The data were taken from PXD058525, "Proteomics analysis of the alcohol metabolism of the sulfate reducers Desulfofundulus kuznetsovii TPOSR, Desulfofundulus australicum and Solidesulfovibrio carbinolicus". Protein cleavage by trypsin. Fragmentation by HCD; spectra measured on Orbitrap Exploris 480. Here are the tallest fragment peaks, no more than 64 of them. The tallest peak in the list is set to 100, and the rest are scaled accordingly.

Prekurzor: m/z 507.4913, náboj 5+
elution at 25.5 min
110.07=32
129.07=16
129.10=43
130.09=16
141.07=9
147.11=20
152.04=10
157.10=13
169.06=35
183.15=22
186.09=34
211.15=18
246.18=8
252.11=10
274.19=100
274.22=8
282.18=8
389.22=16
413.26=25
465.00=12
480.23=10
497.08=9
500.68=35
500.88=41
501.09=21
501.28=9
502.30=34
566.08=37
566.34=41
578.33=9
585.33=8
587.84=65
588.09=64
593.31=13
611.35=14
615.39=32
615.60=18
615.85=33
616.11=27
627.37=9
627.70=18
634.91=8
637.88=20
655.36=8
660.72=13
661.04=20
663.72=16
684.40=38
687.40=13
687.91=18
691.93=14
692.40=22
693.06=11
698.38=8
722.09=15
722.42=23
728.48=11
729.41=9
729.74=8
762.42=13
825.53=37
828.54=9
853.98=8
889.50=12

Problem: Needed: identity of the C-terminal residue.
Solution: R, that is, arginine.

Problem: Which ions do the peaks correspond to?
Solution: y2 +VR (274.19), y3 +D (389.22), y4 +L (502.30), y5 +L (615.39), y6 +L (728.48), y7 +P (825.53), y7²⁺ (413.26), y11²⁺ (627.37), y16³⁺ (627.70), y17³⁺ +V (660.72), y18³⁺ +A (684.40), y19³⁺ +L (722.09), b2 +GQ (186.09), b2-NH3 (169.06), int PLA (282.18), y19³⁺ iso1 (722.42)

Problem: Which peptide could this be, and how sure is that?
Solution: GQSPLAVKDRLDNGEKPLLLDVR
Confidence: firm